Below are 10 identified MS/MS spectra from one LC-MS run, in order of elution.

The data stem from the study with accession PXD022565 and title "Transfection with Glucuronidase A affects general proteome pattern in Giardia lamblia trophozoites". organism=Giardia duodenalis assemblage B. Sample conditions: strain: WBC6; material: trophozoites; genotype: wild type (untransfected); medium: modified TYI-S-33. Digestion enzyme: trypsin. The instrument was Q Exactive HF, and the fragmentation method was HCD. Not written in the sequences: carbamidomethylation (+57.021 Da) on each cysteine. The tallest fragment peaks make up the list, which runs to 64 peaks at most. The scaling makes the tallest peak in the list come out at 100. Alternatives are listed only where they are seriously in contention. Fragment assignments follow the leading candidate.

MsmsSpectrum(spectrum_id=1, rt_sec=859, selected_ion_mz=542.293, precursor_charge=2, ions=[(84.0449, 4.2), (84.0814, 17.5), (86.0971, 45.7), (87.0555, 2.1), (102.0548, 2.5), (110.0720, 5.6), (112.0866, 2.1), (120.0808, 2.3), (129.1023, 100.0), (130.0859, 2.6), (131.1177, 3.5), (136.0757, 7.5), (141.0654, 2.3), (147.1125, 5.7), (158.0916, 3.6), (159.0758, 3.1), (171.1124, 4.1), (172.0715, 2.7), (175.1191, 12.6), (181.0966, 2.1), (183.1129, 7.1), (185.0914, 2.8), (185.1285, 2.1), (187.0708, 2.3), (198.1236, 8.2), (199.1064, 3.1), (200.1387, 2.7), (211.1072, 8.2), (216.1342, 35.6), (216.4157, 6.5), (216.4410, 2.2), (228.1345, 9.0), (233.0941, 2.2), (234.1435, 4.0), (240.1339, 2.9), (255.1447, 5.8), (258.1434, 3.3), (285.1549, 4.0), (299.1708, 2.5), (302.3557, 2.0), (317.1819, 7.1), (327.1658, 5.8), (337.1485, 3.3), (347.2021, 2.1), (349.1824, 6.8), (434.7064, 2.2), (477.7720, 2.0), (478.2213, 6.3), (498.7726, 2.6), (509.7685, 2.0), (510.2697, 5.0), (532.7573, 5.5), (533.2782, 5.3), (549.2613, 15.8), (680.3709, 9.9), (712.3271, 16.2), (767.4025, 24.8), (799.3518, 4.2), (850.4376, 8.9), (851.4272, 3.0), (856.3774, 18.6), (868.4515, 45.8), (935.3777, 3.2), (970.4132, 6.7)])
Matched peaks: 175.1191 y1 +R, 347.2021 y3 +TA, 510.2697 y4 +Y, 680.3709 y6 +GL, 767.4025 y7 +S, 868.4515 y8 +T, 498.7726 y9++ +K, 216.1342 b2 +SK, 317.1819 b3 +T, 158.0916 y1-NH3, 850.4376 y8-H2O, 851.4272 y8-NH3, 198.1236 b2-H2O, 199.1064 b2-NH3, 299.1708 b3-H2O, 171.1124 int(GL), 240.1339 int(SGL-H2O), 258.1434 int(SGL), 84.0814 imm K-NH3, 86.0971 imm L/I, 112.0866 imm R-NH3, 136.0757 imm Y
Ranking:
* SKTSGLYTAR (almost certain)
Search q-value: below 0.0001; Protein match: SSU ribosomal protein S12P/S23 (QR46_3110, A0A132NS75); Organism: Giardia duodenalis
Probable second peptide in the scan: LNGSYAESSR (2+, m/z 542.26): 228.1345 b2, 285.1549 b3, 349.1824 y3, 478.2213 y4, 549.2613 y5, 712.3271 y6, 799.3518 y7, 856.3774 y8

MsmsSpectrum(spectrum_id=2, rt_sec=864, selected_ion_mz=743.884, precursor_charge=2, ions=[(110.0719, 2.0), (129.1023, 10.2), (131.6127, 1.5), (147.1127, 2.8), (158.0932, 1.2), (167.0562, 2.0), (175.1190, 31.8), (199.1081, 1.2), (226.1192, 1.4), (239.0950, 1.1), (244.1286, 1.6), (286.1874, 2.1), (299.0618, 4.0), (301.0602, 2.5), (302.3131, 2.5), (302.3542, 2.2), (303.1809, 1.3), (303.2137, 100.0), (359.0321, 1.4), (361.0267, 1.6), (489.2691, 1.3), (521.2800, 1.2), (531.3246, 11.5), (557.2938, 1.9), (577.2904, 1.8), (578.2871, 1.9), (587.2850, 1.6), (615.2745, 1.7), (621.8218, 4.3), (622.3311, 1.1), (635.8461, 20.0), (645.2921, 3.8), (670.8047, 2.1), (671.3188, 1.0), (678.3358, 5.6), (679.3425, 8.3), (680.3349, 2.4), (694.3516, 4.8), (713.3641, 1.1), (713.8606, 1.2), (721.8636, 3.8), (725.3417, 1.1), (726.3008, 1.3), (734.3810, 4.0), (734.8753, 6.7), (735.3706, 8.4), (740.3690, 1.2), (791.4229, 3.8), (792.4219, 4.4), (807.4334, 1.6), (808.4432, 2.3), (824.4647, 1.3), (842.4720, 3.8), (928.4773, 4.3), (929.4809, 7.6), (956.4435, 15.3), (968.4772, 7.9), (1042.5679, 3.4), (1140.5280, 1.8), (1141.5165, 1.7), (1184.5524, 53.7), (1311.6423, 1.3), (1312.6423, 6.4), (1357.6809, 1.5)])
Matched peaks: 175.1190 y1 +R, 303.2137 y2 +K, 531.3246 y4 +ID, 842.4720 y7 +PVD, 635.8461 y11++, 645.2921 b6, 956.4435 b9 +PVD, 1184.5524 b11 +ID, 1312.6423 b12 +K, 158.0932 y1-NH3, 286.1874 y2-NH3, 824.4647 y7-H2O, 734.8753 p-H2O++, 735.3706 p-NH3++
Ranking:
* TDSANRPVDIDKR (highly likely)
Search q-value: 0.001
Probable second peptide in the scan: KDAELHITGGCKR (2+, m/z 742.89): 244.1286 b2, 557.2938 b5, 577.2904 y5, 678.3358 y6, 694.3516 b6, 791.4229 y7, 807.4334 b7, 928.4773 y8

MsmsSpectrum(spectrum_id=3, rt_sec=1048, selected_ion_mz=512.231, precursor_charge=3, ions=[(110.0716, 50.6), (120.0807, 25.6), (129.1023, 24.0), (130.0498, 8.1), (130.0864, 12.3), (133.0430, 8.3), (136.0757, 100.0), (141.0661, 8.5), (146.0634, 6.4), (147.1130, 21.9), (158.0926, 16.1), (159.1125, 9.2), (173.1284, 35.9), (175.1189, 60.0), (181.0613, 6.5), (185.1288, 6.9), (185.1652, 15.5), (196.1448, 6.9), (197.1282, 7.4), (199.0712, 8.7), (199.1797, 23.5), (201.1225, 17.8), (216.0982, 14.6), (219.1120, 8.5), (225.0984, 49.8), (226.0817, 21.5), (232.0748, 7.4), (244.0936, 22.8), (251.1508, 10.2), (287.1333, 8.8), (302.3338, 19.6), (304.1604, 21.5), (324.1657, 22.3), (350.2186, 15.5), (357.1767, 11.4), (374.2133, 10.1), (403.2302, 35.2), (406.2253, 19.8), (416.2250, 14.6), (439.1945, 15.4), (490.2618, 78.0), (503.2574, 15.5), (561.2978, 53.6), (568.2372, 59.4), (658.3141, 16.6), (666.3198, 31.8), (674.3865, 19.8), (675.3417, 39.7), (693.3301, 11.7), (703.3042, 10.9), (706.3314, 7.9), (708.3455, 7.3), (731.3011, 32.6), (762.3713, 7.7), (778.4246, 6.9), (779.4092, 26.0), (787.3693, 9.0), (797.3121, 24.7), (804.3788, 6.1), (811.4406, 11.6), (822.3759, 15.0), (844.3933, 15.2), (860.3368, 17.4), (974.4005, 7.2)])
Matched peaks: 175.1189 y1 +R, 304.1604 y2 +E, 403.2302 y3 +V, 490.2618 y4 +S, 561.2978 y5 +A, 675.3417 y6 +N, 804.3788 y7 +E, 225.0984 b2 +SH, 324.1657 b3 +V, 439.1945 b4 +D, 568.2372 b5 +E, 731.3011 b6 +Y, 860.3368 b7 +E, 158.0926 y1-NH3, 287.1333 y2-NH3, 658.3141 y6-NH3, 787.3693 y7-NH3, 703.3042 a6, 216.0982 int(EN-CO), 226.0817 int(EN-H2O), 244.0936 int(EN), 110.0716 imm H, 136.0757 imm Y
Ranking:
* SHVDEYENASVER (almost certain)
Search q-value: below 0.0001

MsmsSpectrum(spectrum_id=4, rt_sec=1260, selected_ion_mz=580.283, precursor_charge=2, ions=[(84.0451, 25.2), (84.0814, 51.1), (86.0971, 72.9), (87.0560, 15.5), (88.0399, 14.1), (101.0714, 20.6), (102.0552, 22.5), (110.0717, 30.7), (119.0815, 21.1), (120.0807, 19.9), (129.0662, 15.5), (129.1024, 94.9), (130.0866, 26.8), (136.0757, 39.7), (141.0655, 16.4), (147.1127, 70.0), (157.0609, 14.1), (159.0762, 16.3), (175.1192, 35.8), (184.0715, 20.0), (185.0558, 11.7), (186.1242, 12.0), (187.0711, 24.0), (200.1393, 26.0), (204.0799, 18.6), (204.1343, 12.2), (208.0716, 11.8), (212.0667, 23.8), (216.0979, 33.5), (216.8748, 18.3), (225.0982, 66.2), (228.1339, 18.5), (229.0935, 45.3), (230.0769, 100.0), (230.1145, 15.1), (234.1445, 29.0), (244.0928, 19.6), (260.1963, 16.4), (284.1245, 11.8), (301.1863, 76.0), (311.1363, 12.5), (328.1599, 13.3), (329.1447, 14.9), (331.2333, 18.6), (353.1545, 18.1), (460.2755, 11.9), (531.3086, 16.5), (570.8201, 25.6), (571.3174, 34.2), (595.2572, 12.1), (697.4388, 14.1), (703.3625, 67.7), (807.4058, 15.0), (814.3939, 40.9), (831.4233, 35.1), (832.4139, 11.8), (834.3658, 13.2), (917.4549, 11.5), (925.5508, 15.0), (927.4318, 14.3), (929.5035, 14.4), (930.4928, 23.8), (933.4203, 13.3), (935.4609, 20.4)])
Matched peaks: 147.1127 y1 +K, 595.2572 y5, 807.4058 y7 +LV, 935.4609 y8 +Q, 225.0982 b2 +SH, 353.1545 b3 +Q, 129.1024 y1-H2O, 130.0866 y1-NH3, 917.4549 y8-H2O, 84.0451 imm E-H2O, 84.0814 imm K-NH3, 86.0971 imm L/I, 101.0714 imm Q, 102.0552 imm E, 110.0717 imm H
Ranking:
* SHQLVMEGMK (highly likely)
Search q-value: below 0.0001; Protein match: Serine/threonine-protein phosphatase (QR46_3892, A0A132NQ17); Organism: Giardia duodenalis

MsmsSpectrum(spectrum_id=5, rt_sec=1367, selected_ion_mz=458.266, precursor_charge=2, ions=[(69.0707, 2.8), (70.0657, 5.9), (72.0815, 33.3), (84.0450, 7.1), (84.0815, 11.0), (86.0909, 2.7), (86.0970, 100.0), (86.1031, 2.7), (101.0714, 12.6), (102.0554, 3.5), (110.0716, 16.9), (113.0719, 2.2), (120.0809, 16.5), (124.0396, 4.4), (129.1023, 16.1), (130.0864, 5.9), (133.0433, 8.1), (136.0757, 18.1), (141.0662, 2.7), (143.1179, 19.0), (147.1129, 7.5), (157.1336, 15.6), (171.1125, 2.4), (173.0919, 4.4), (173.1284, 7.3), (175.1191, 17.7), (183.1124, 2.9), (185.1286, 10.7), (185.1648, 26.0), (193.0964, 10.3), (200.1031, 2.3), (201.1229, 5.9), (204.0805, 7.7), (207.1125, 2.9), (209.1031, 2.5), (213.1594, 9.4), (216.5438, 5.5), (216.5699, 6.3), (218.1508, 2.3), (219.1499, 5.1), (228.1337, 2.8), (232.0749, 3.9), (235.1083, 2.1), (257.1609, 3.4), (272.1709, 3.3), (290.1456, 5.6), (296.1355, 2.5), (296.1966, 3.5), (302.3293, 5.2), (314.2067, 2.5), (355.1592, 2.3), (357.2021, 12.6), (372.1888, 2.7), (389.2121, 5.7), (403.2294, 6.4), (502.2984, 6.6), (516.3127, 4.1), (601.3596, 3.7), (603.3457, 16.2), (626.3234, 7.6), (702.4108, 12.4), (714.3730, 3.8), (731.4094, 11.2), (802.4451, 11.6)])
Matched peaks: 175.1191 y1 +R, 290.1456 y2 +D, 403.2294 y3 +I, 516.3127 y4 +L, 603.3457 y5 +S, 731.4094 y6 +Q, 802.4451 y7 +A, 185.1286 b2 +IA, 714.3730 y6-NH3, 357.2021 y6-H2O++, 157.1336 a2, 84.0450 imm Q-NH3, 86.0970 imm L/I, 101.0714 imm Q
Ranking:
* IAQSLIDR (almost certain)
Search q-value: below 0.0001; Protein match: Chromosome Segregation Family protein (QR46_2645, A0A132NTF7); Organism: Giardia duodenalis
Probable second peptide in the scan: VLTVINQK (2+, m/z 457.79): 147.1129 y1, 213.1594 b2, 314.2067 b3, 389.2121 y3, 502.2984 y4, 702.4108 y6

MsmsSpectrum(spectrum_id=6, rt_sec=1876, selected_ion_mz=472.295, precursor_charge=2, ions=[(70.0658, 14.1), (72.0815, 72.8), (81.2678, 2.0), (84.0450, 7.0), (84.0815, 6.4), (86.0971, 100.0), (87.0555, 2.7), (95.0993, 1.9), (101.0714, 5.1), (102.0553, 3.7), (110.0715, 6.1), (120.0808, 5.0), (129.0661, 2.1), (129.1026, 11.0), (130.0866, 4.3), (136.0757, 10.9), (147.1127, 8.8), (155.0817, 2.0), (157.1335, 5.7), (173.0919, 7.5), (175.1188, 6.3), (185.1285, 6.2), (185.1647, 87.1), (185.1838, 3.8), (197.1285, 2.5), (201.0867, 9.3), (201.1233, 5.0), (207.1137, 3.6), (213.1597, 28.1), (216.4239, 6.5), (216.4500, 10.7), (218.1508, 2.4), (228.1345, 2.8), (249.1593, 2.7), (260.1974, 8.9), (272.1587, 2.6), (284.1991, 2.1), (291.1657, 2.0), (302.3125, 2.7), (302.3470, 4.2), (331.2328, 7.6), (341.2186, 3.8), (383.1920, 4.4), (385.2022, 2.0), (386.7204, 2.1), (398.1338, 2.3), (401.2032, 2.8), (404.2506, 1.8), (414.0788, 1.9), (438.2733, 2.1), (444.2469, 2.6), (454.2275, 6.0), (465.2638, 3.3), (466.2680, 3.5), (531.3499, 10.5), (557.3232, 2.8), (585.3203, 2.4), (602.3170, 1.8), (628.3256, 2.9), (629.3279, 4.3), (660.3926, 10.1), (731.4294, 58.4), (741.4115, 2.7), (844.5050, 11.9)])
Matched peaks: 147.1127 y1 +K, 260.1974 y2 +L, 331.2328 y3 +A, 531.3499 y5 +SL, 660.3926 y6 +E, 731.4294 y7 +A, 213.1597 b2 +VL, 284.1991 b3 +A, 129.1026 y1-H2O, 130.0866 y1-NH3, 185.1647 a2, 157.1335 int(LA-CO), 173.0919 int(AE-CO), 185.1285 int(LA), 201.0867 int(AE), 201.1233 int(SL), 272.1587 int(SLA), 401.2032 int(LAES), 72.0815 imm V, 84.0450 imm E-H2O, 84.0815 imm K-NH3, 86.0971 imm L/I, 102.0553 imm E
Ranking:
* VLAESLALK (almost certain)
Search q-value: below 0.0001; Protein match: PPi-type phosphoenolpyruvate carboxykinase lobe 2 domain-containing protein (QR46_1207, A0A132NXJ2); Organism: Giardia duodenalis

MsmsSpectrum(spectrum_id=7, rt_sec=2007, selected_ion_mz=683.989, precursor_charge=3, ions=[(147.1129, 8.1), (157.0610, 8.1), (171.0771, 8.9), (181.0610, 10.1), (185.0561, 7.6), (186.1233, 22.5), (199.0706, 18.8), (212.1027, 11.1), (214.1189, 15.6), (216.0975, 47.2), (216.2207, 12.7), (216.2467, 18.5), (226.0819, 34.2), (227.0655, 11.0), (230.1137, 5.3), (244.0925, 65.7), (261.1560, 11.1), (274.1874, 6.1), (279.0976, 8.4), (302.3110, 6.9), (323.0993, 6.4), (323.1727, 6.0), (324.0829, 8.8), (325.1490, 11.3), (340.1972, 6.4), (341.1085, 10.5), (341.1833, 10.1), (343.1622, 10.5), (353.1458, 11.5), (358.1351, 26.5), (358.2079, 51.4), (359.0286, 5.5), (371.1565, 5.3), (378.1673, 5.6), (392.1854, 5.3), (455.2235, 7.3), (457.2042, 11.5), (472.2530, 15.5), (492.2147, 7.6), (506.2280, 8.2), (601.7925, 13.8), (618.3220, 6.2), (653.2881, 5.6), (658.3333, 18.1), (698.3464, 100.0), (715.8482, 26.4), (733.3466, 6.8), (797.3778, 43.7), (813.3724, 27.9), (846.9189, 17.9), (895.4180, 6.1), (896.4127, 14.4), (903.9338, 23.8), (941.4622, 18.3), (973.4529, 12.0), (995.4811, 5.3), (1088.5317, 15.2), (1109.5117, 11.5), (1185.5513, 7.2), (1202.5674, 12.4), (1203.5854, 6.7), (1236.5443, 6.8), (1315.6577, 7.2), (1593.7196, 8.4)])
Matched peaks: 147.1129 y1 +K, 261.1560 y2 +N, 358.2079 y3 +P, 472.2530 y4 +N, 698.3464 y6 +PE, 813.3724 y7 +D, 941.4622 y8 +K, 1088.5317 y9 +F, 1202.5674 y10 +N, 601.7925 y10++, 1315.6577 y11 +L, 658.3333 y11++, 715.8482 y12++ +D, 797.3778 y13++ +Y, 846.9189 y14++ +V, 903.9338 y15++ +N, 244.0925 b2 +NE, 358.1351 b3 +N, 457.2042 b4 +V, 340.1972 y3-H2O, 341.1833 y3-NH3, 455.2235 y4-NH3, 1185.5513 y10-NH3, 226.0819 b2-H2O, 227.0655 b2-NH3, 341.1085 b3-NH3, 216.0975 a2, 186.1233 int(NV-CO), 212.1027 int(NP), 214.1189 int(NV), 279.0976 int(YD), 325.1490 int(ENV-H2O), 343.1622 int(ENV), 378.1673 int(VYD)
Ranking:
* NENVYDLNFKDPENPNK (almost certain)
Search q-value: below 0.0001

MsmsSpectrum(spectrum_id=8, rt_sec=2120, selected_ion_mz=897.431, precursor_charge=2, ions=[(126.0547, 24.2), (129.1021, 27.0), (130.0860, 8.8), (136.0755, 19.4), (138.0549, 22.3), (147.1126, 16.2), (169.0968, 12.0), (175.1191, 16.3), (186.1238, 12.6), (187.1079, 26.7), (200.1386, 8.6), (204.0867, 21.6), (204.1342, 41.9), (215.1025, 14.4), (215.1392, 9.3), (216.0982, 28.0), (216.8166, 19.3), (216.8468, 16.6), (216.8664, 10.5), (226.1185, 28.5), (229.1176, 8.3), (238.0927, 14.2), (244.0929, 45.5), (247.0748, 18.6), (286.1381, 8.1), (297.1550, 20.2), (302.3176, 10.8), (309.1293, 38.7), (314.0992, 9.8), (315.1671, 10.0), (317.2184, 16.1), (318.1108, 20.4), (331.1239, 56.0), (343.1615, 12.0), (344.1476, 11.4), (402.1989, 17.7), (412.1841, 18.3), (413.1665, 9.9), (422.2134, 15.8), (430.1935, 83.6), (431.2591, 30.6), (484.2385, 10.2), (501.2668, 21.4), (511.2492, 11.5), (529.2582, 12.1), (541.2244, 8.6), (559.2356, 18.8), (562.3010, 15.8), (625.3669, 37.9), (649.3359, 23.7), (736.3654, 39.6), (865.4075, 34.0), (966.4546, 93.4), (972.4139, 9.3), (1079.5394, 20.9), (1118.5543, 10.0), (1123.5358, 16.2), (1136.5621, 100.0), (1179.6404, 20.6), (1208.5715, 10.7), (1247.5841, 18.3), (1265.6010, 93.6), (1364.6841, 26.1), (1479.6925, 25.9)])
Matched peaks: 147.1126 y1 +K, 204.1342 y2 +G, 317.2184 y3 +L, 431.2591 y4 +N, 562.3010 y5 +M, 649.3359 y6 +S, 736.3654 y7 +S, 865.4075 y8 +E, 966.4546 y9 +T, 1079.5394 y10 +L, 1136.5621 y11 +G, 1265.6010 y12 +E, 1364.6841 y13 +V, 1479.6925 y14 +D, 187.1079 b2 +VS, 315.1671 b3 +Q, 430.1935 b4 +D, 529.2582 b5 +V, 129.1021 y1-H2O, 130.0860 y1-NH3, 186.1238 y2-H2O, 1118.5543 y11-H2O, 1247.5841 y12-H2O, 169.0968 b2-H2O, 297.1550 b3-H2O, 412.1841 b4-H2O, 413.1665 b4-NH3, 511.2492 b5-H2O, 402.1989 a4, 501.2668 a5, 215.1025 int(DV), 215.1392 int(LT), 216.0982 int(SQ), 229.1176 int(VE), 244.0929 int(QD), 286.1381 int(VEG), 331.1239 int(SQD), 343.1615 int(QDV), 344.1476 int(DVE)
Ranking:
* VSQDVEGLTESSMNLGK (almost certain)
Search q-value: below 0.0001; Protein match: Aminoacyl-histidine dipeptidase (QR46_4897, A0A132NM51); Organism: Giardia duodenalis

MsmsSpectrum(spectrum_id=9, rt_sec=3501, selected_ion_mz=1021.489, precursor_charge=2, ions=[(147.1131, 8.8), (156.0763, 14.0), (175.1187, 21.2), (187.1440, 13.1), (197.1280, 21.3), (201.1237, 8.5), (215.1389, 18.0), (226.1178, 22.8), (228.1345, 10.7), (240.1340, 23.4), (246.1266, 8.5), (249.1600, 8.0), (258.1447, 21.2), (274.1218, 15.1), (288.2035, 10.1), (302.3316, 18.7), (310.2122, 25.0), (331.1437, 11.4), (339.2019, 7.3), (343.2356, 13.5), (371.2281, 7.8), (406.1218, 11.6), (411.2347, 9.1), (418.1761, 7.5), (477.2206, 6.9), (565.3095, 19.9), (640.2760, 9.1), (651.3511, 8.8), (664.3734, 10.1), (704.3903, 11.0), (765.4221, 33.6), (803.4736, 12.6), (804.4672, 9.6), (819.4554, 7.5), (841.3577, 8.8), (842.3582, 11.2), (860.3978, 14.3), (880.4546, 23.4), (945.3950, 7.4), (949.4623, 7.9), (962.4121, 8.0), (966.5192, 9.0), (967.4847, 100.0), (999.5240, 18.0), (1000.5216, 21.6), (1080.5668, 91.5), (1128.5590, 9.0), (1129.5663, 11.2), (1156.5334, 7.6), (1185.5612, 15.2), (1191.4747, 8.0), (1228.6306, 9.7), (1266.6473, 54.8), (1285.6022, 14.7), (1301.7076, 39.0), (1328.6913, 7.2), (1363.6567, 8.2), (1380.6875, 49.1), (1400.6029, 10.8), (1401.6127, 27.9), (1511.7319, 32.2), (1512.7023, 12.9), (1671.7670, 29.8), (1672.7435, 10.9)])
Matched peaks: 175.1187 y1 +R, 288.2035 y2 +I, 565.3095 y4 +NY, 664.3734 y5 +V, 765.4221 y6 +T, 880.4546 y7 +D, 967.4847 y8 +S, 1080.5668 y9 +L, 1266.6473 y10 +W, 1380.6875 y11 +N, 1511.7319 y12 +M, 1671.7670 y13 +C, 201.1237 b2 +LS, 258.1447 b3 +G, 371.2281 b4 +L, 962.4121 b8, 949.4623 y8-H2O, 1363.6567 y11-NH3, 240.1340 b3-H2O, 945.3950 b8-NH3, 343.2356 a4, 246.1266 int(LC-CO), 274.1218 int(LC), 331.1437 int(GLC), 406.1218 int(CMN), 418.1761 int(SGLC)
Ranking:
* LSGLCMNWLSDTVNYIR (highly likely)
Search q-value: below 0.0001; Protein match: Heat repeat family protein / Ser/Thr phosphatase 2A/ 65kDa reg sub A (QR46_4355, A0A132NNK2); Organism: Giardia duodenalis

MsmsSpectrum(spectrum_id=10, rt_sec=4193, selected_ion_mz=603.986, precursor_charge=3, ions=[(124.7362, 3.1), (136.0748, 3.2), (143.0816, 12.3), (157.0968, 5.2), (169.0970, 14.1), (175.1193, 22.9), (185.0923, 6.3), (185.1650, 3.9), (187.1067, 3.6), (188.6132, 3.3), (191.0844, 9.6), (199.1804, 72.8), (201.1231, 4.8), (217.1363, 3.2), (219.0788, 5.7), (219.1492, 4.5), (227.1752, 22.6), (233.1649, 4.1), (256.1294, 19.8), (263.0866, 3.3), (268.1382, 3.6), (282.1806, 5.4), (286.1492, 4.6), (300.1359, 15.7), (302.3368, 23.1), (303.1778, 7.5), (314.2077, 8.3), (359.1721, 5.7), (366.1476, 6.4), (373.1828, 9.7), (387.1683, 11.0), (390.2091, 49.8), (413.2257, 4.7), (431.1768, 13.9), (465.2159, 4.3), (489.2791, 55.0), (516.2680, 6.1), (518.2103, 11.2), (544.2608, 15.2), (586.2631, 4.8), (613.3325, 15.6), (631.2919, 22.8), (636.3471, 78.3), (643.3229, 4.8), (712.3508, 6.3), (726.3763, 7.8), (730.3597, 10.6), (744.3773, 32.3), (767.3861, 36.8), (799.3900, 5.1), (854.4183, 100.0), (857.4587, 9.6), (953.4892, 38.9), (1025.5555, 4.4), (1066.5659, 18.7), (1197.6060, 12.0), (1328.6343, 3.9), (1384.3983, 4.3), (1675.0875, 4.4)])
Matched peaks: 175.1193 y1 +R, 303.1778 y2 +Q, 390.2091 y3 +S, 489.2791 y4 +V, 636.3471 y5 +F, 767.3861 y6 +M, 854.4183 y7 +S, 953.4892 y8 +V, 1066.5659 y9 +L, 1197.6060 y10 +M, 1328.6343 y11 +M, 227.1752 b2 +LI, 314.2077 b3 +S, 613.3325 b6 +PAM, 744.3773 b7 +M, 857.4587 b8 +L, 286.1492 y2-NH3, 373.1828 y3-NH3, 726.3763 b7-H2O, 1025.5555 b10-H2O, 199.1804 a2, 157.0968 int(SP-CO), 169.0970 int(PA), 185.0923 int(SP), 187.1067 int(VS), 191.0844 int(SM-CO), 201.1231 int(IS), 219.0788 int(SM), 256.1294 int(SPA), 263.0866 int(MM), 300.1359 int(PAM), 366.1476 int(SMF), 387.1683 int(SPAM), 431.1768 int(PAMM), 465.2159 int(VSMF), 544.2608 int(PAMML)
Ranking:
* LISPAMMLVSMFVSQR (almost certain)
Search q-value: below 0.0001; Protein match: Uncharacterized protein (QR46_0969, A0A132NY34); Organism: Giardia duodenalis